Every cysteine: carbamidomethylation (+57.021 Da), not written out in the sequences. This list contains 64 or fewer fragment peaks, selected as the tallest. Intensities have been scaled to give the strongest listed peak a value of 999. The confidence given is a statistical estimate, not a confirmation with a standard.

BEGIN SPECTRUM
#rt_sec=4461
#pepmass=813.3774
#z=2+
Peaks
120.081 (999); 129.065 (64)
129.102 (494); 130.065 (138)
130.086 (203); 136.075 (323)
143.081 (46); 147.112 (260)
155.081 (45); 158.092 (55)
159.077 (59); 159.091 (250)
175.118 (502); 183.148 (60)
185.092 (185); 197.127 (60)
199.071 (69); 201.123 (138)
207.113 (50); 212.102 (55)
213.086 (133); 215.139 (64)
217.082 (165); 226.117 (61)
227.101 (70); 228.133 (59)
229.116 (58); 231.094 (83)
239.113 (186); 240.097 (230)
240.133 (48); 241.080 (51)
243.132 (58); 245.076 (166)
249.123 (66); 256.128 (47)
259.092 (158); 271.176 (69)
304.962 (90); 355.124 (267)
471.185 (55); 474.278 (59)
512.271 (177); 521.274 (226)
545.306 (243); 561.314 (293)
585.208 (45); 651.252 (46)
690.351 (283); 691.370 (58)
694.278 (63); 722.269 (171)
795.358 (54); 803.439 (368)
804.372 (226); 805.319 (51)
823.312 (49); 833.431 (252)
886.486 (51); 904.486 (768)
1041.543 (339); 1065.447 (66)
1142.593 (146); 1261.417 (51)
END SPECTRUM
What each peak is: 904.486 is y7+, 175.118 is y1+, 803.439 is y6+, 1041.543 is y8+, 561.314 is y4+, 690.351 is y5+, 355.124 is b3+, 159.091 is Imm-W, 240.097 is b2+, 521.274 is y8++, 804.372 is precursor-H2O++, 239.113 is TH internal, 512.271 is y8-H2O++, 722.269 is b6+, 245.076 is DE internal, 217.082 is ES internal, 1142.593 is y9+, 199.071 is ES-H2O internal, 271.176 is y2-NH3+, 1065.447 is b9+, 215.139 is TL internal, 694.278 is a6+, 197.127 is TL-H2O internal, 474.278 is y3+, 243.132 is LE internal, 158.092 is y1-NH3+, 212.102 is a2+, 823.312 is b7+, 585.208 is b5+
Proposed peptides:
  [Gln->pyro-Glu]-QQDETHTLESWLR - 0.99
Chemical formula: C70H104N20O25
Monoisotopic mass: 1624.7481 Da
Bond coverage: 10 of 12
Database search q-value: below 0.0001
Species: Mus musculus
Measured neutral mass: 1624.740 Da
Residues the ladder does not order: Q1-Q2, W11-L12

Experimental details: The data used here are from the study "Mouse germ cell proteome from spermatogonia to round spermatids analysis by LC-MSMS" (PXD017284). Taxonomy: Mus musculus. The sample: material: male germ cells; fraction: fraction 1. Peptides were generated by digestion with trypsin. Data were collected with HCD fragmentation on Q Exactive HF.